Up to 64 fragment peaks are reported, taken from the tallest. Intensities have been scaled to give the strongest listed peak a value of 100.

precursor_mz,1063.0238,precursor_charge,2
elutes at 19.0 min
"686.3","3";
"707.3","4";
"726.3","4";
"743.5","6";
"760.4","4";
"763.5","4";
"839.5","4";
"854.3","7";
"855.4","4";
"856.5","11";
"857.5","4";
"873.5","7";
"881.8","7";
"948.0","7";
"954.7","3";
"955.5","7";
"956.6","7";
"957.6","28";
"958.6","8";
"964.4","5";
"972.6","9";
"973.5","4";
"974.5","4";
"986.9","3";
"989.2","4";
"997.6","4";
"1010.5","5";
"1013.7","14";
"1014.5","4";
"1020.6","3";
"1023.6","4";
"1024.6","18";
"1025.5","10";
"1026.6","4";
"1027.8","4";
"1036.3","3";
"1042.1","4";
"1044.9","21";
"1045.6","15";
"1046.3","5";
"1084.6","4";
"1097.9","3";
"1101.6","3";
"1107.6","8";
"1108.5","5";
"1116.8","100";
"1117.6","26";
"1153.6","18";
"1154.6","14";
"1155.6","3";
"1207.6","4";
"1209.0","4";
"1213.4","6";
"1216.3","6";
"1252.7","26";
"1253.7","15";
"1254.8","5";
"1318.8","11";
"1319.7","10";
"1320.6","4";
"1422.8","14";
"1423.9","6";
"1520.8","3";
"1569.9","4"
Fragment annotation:
* 1252.7 = y11+
* 1024.6 = y9+
* 1153.6 = y10+
* 1253.7 = y11+ 13C
* 1013.7 = y18++
* 1154.6 = y10+ 13C
* 1422.8 = y13+
* 856.5 = b8-NH3+
* 1025.5 = y9+ 13C
* 972.6 = b9+
* 854.3 = y7+
* 873.5 = b8+
* 1423.9 = y13+ 13C
* 743.5 = b7-NH3+
* 855.4 = y7+ 13C
* 973.5 = b9+ 13C
* 760.4 = b7+
* 1569.9 = y14+
* 1084.6 = b10-NH3+
* 707.3 = y6+
* 857.5 = b8-NH3+ 13C
* 954.7 = b9-H2O+
* 686.3 = b6-NH3+
* 1101.6 = b10+
Assignment: VINDNFGIVEGLM[Oxidation]TTVHSY (98%)
Elemental formula: C94H145N23O31S
Calculated mass: 2124.0198 Da
Precursor mass error: +6.3 ppm
Explained intensity: 37%
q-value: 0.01
Peptide ends: one end was not made by the enzyme

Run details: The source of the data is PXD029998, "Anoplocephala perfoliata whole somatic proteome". Sample conditions: organism: Anoplocephala perfoliata; material: whole adult worms, somatic protein; extract: soluble cytosolic protein (100,000 g supernatant). The protease here was trypsin. Instrument for these spectra: Orbitrap Fusion. Fragments were measured at unit resolution, so match them within 0.5 m/z.